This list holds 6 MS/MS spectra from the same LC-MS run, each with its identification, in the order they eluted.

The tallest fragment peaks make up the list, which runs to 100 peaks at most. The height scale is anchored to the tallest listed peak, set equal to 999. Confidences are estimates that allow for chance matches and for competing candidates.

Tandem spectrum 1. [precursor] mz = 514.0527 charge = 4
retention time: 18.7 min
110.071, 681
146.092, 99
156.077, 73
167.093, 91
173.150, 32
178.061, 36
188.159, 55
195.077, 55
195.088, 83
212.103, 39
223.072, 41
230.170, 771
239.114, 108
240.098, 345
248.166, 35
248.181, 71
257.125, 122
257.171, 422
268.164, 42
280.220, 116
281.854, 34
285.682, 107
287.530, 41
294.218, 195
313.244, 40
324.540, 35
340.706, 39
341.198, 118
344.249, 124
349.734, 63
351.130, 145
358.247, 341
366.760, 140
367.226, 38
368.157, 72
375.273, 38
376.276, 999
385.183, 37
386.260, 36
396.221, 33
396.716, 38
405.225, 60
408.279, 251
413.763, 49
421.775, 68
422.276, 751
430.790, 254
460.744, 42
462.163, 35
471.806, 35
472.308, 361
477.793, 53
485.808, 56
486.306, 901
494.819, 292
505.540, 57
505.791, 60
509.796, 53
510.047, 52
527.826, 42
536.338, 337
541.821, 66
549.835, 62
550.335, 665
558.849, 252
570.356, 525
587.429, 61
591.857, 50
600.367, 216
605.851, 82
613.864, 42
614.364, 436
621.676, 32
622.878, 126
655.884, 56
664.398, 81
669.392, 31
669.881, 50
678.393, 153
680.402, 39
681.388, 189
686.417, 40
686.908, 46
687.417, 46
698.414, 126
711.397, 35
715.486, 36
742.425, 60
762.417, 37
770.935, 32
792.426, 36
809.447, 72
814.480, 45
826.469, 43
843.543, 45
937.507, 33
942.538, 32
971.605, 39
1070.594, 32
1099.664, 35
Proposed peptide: [TMT6plex]-K[TMT6plex]QQQQQQQGHK[TMT6plex] 0.99
Elemental formula: C79[13C]12H152N25[15N]3O25; Mass error: +1.0 ppm; Explained intensity: 63%; Bonds covered: 10 of 10; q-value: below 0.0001; Observed mass: 2052.182 Da
Fragment matches: 376.276 [y1], 486.306 [b4++], 230.170 [cleaved tag], 422.276 [b3++], 110.071 [imm(H)], 550.335 [b5++], 570.356 [y3], 614.364 [b6++], 257.171 [y2++], 358.247 [b2++], 294.218 [b1++], 681.388 [y4-NH3], 678.393 [b7++], 698.414 [y4], 257.125 [int. QQ], 341.198 [y4-NH3++], 285.682 [y3++], 167.093 [int. GH-CO], 195.088 [int. GH], 605.851 [b6-NH3++], 809.447 [y5-NH3], 541.821 [b5-NH3++], 349.734 [b2-NH3++], 587.429 [b1], 742.425 [b8++], 405.225 [y5-NH3++], 509.796 [precursor-NH3++++], 477.793 [b4-NH3++], 510.047 [precursor-NH3++++ isotope], 669.881 [b7-NH3++], 413.763 [b3-NH3++], 843.543 [b3], 826.469 [y5], 680.402 [y4-H2O], 971.605 [b4], 762.417 [b9-NH3++], 385.183 [int. QQQ], 715.486 [b2], 1099.664 [b5], 937.507 [y6-NH3], 770.935 [b9++], 669.392 [b7-H2O++]

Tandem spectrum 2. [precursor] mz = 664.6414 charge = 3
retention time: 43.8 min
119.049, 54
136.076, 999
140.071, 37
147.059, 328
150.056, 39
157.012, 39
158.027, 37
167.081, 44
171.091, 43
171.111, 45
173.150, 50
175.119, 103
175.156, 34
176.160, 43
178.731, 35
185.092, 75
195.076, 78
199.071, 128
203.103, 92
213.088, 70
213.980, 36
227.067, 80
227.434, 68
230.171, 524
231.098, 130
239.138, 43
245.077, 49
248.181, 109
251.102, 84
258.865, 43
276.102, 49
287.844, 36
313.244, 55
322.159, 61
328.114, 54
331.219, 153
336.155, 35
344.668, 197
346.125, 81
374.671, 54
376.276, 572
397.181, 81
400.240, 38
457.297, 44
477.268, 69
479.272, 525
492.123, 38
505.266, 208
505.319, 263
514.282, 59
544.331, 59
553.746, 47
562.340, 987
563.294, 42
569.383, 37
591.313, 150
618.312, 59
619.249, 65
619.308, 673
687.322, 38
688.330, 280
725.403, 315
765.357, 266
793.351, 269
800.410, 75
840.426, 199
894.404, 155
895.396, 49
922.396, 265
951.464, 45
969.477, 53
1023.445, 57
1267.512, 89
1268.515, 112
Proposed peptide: [+229.1629]-TC[+71.0371]NC[+71.0371]ETEDYGEK[+229.1629] 0.90
Observed mass: 1990.902 Da
Fragment matches: 136.076 [imm(Y)], 562.340 [y3], 619.308 [b3], 376.276 [y1], 230.171 [cleaved tag], 725.403 [y4], 793.351 [b4], 765.357 [a4], 922.396 [b5], 505.319 [y2], 505.266 [b2], 840.426 [y5], 894.404 [a5], 331.219 [b1], 591.313 [a3], 231.098 [int. ET], 1268.515 [b8 isotope], 203.103 [int. ET-CO], 1267.512 [b8], 346.125 [int. TED], 227.067 [int. ED-H2O], 213.088 [int. ET-H2O], 477.268 [a2], 544.331 [y3-H2O], 1023.445 [b6], 328.114 [int. TED-H2O], 969.477 [y6], 245.077 [int. ED], 951.464 [y6-H2O]

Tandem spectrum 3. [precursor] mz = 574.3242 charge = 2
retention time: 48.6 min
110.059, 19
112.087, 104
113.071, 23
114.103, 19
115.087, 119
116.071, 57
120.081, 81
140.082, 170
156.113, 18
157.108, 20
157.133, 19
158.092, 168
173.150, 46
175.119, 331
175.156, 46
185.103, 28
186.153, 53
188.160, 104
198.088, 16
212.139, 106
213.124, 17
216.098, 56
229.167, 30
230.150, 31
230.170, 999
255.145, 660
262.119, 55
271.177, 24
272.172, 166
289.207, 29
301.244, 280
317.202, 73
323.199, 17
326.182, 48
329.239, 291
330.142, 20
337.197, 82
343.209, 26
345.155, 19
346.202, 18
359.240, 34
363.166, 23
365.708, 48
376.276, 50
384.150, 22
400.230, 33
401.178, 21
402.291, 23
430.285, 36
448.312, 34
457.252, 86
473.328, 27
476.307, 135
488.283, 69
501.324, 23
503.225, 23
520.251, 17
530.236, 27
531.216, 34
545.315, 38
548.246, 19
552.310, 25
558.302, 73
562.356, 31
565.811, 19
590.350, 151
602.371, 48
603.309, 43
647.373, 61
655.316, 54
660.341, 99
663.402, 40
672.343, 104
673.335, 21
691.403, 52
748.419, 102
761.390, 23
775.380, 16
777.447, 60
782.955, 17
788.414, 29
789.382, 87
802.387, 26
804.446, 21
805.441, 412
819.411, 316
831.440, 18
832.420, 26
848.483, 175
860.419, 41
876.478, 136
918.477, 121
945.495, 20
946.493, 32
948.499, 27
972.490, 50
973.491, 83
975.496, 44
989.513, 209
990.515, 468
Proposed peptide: [TMT6plex]-VFNTGGAPR 0.99
Elemental formula: C48[13C]4H83N14[15N]O14; Mass error: -0.9 ppm; Explained intensity: 63%; Bonds covered: 8 of 8; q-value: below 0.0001; Observed mass: 1146.634 Da
Fragment matches: 230.170 [cleaved tag], 255.145 [y2-NH3], 805.441 [b6], 175.119 [y1], 819.411 [y8], 329.239 [b1], 301.244 [a1], 848.483 [a7], 158.092 [y1-NH3], 272.172 [y2], 590.350 [b3], 876.478 [b7], 476.307 [b2], 112.087 [imm(R-NH3)], 672.343 [y7], 748.419 [b5], 457.252 [y5], 120.081 [imm(F)], 558.302 [y6], 777.447 [a6], 216.098 [int. NT], 262.119 [int. FN], 655.316 [y7-NH3], 691.403 [b4], 326.182 [y3-NH3], 663.402 [a4], 448.312 [a2], 400.230 [y4], 562.356 [a3], 788.414 [b6-NH3], 343.209 [y3], 802.387 [y8-NH3], 363.166 [int. FNT], 330.142 [int. NTGG], 157.108 [y1-H2O], 565.811 [precursor-NH3++], 345.155 [int. FNT-H2O], 198.088 [int. NT-H2O]

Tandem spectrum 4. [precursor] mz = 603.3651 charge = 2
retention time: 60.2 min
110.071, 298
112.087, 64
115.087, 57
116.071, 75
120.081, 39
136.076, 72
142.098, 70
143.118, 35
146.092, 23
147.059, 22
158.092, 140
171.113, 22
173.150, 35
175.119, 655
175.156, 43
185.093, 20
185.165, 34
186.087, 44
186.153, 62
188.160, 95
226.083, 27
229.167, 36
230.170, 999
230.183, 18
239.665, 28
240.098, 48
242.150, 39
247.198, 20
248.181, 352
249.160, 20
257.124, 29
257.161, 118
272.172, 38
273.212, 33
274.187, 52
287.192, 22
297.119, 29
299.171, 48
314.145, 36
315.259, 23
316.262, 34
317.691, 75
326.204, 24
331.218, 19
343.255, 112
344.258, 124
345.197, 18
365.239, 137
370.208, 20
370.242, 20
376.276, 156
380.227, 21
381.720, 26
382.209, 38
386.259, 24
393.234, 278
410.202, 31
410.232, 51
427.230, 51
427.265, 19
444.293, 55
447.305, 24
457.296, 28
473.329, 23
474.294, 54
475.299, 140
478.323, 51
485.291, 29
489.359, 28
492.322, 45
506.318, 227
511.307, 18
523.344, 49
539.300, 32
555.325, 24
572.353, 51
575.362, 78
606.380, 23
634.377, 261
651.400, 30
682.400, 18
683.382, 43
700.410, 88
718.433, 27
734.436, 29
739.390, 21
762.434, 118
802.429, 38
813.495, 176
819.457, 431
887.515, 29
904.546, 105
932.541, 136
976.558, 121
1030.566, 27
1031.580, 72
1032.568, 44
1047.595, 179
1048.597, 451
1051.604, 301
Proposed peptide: [TMT6plex]-YIQQGLVR 0.99
Elemental formula: C52[13C]4H93N14[15N]O14; Mass error: +2.1 ppm; Explained intensity: 51%; Bonds covered: 7 of 7; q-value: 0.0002; Observed mass: 1204.716 Da
Fragment matches: 230.170 [cleaved tag], 175.119 [y1], 819.457 [b5], 393.234 [b1], 634.377 [b3], 506.318 [b2], 813.495 [y7], 158.092 [y1-NH3], 365.239 [a1], 932.541 [b6], 762.434 [b4], 257.161 [y2-NH3], 904.546 [a6], 700.410 [y6], 136.076 [imm(Y)], 112.087 [imm(R-NH3)], 444.293 [y4], 274.187 [y2], 478.323 [a2], 427.230 [int. IQQG], 572.353 [y5], 299.171 [int. QGL], 683.382 [y6-NH3], 802.429 [b5-NH3], 314.145 [int. QQG], 734.436 [a4], 555.325 [y5-NH3], 606.380 [a3], 370.208 [int. IQQ], 370.242 [y3-NH3], 427.265 [y4-NH3]

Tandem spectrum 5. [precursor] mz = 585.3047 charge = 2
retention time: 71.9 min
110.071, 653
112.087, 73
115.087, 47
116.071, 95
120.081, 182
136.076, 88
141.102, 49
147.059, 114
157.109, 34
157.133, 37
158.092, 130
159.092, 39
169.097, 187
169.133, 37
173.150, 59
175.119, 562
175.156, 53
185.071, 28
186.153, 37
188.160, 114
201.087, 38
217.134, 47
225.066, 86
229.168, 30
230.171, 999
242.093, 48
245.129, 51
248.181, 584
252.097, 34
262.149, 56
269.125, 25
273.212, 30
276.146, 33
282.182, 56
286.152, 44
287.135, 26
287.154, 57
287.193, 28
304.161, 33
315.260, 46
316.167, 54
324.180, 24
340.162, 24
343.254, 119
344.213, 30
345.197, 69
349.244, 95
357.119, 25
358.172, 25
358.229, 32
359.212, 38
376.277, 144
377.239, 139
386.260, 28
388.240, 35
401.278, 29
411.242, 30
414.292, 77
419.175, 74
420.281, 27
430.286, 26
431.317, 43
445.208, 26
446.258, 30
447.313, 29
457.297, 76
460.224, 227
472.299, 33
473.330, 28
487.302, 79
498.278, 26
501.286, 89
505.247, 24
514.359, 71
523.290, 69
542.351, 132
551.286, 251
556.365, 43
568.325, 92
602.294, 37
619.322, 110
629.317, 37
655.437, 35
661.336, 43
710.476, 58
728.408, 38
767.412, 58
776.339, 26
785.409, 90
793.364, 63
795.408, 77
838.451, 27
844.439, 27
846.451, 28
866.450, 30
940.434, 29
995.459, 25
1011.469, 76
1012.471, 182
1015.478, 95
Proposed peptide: [+229.1629]-FC[+71.0371]PFAER 0.90
Observed mass: 1168.595 Da
Fragment matches: 230.171 [cleaved tag], 175.119 [y1], 551.286 [b2], 120.081 [imm(F)], 377.239 [b1], 158.092 [y1-NH3], 619.322 [y5], 349.244 [a1], 795.408 [b4], 419.175 [int. C[+71.0371]PF], 112.087 [imm(R-NH3)], 523.290 [a2], 793.364 [y6], 767.412 [a4], 316.167 [int. PFA], 286.152 [y2-H2O], 602.294 [y5-NH3], 157.109 [y1-H2O], 304.161 [y2], 866.450 [b5], 838.451 [a5], 776.339 [y6-NH3], 287.135 [y2-NH3], 445.208 [int. PFAE], 358.172 [y3-NH3], 505.247 [y4-NH3]

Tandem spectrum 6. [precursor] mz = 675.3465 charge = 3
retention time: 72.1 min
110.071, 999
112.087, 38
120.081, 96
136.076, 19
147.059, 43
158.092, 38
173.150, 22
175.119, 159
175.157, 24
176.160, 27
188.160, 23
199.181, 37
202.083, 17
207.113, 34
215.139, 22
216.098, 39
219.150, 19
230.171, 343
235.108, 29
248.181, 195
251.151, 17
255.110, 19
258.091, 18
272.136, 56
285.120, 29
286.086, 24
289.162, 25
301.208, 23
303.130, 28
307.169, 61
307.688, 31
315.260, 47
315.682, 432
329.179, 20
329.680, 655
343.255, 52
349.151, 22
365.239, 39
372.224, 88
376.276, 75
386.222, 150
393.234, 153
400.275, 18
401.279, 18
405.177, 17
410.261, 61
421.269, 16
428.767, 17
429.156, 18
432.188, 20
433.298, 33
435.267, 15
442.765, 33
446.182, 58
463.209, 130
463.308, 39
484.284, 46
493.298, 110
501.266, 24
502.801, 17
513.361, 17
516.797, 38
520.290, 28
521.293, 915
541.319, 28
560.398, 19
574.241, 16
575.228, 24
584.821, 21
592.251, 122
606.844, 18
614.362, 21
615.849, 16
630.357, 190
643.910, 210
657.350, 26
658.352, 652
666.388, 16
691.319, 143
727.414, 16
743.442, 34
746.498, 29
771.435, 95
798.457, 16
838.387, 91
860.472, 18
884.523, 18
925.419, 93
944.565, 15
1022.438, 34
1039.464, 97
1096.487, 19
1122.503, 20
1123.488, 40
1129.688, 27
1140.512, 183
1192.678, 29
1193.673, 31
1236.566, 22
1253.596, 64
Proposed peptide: [+229.1629]-YQHLITNSFVEC[+71.0371]NR 0.90
Observed mass: 2023.018 Da
Fragment matches: 110.071 [imm(H)], 521.293 [b2], 329.680 [b3++], 658.352 [b3], 230.171 [cleaved tag], 630.357 [a3], 1140.512 [y9], 175.119 [y1], 393.234 [b1], 386.222 [b4++], 691.319 [y5], 463.209 [y3], 592.251 [y4], 493.298 [a2], 1039.464 [y8], 120.081 [imm(F)], 771.435 [b4], 925.419 [y7], 838.387 [y6], 1253.596 [y10], 446.182 [y3-NH3], 272.136 [y2-NH3], 484.284 [b6-H2O++], 1123.488 [y9-NH3], 216.098 [int. TN], 365.239 [a1], 112.087 [imm(R-NH3)], 158.092 [y1-NH3], 1022.438 [y8-NH3], 207.113 [int. SF-CO], 743.442 [a4], 442.765 [b5++], 285.120 [int. TNS-H2O], 235.108 [int. SF], 303.130 [int. TNS], 289.162 [y2], 575.228 [y4-NH3], 1236.566 [y10-NH3], 349.151 [int. NSF], 215.139 [int. IT], 584.821 [b8-H2O++], 1122.503 [y9-H2O], 136.076 [imm(Y)], 884.523 [b5], 251.151 [int. HL], 202.083 [int. NS], 574.241 [y4-H2O]

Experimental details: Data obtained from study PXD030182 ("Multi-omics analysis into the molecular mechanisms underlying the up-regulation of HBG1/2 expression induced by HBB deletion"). The sample comes from Homo sapiens. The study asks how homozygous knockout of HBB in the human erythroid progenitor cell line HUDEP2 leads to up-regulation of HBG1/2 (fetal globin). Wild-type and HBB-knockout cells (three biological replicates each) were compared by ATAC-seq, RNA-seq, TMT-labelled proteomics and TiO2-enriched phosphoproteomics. FASP trypsin digestion, 6-plex TMT labelling, HPLC peptide fractionation, TiO2 phosphopeptide enrichment; nano-LC (EASY-nLC 1000) C18 gradient with formic acid/acetonitrile, Orbitrap Exploris 480, DDA top-15 HCD. Recorded for this sample: strain: HUDEP2; material: cells; mixed conditions: wild type and HBB knockout. Protease for the digest: trypsin. Fragmentation was done with HCD.